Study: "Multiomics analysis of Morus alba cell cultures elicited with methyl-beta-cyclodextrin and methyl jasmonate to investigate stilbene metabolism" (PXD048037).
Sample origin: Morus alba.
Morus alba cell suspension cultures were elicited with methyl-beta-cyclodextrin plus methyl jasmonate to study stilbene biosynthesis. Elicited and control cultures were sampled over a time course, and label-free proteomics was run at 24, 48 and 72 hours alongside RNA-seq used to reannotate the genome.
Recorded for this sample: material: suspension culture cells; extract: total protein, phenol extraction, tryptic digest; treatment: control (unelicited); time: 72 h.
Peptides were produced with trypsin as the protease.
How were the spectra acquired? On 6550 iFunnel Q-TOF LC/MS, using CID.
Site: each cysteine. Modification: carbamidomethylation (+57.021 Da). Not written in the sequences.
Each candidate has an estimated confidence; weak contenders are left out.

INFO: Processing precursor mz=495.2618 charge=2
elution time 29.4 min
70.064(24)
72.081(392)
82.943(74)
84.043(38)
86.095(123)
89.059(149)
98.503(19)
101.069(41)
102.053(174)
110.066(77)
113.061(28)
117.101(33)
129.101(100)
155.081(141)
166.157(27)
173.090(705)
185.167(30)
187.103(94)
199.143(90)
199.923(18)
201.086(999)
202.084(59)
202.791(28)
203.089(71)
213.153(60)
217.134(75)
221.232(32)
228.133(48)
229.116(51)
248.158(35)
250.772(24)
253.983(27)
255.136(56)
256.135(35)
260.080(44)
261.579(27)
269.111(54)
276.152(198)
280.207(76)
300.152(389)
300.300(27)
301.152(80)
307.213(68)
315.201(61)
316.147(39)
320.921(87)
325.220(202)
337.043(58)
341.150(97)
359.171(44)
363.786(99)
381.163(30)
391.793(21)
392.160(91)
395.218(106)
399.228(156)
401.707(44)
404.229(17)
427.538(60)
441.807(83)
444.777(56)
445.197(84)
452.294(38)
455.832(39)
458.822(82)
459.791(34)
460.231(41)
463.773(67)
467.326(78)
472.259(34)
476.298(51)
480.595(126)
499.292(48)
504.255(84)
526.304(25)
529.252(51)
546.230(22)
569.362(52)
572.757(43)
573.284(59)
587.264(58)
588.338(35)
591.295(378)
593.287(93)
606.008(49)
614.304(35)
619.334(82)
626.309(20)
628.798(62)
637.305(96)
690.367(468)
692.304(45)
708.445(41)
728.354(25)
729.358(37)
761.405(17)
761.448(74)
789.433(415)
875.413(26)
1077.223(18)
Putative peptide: AEVVSLDEK
Estimated confidence: good, 90%
Molecular formula: C42H72N10O17
Theoretical neutral mass: 988.5077 Da
Share of listed intensity explained: 53%
Bond coverage: 5 of 8
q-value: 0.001
Protein: 3-dehydroquinate synthase, chloroplastic (L484_026650, W9SKI7)
Location: 386-394
Order not fixed by the main ion series: A1-E2, L6-D7, E8-K9
Interpreted peaks:
72.081 V immonium
84.043 E-18 immonium
86.095 L/I immonium
102.053 E immonium
129.101 y1-18
173.090 a2
199.143 VV internal
201.086 b2
229.116 EV internal
276.152 y2
300.152 b3
316.147 SLD internal
395.218 y7^2
399.228 b4
504.255 y4
573.284 y5-18
591.295 y5
690.367 y6
789.433 y7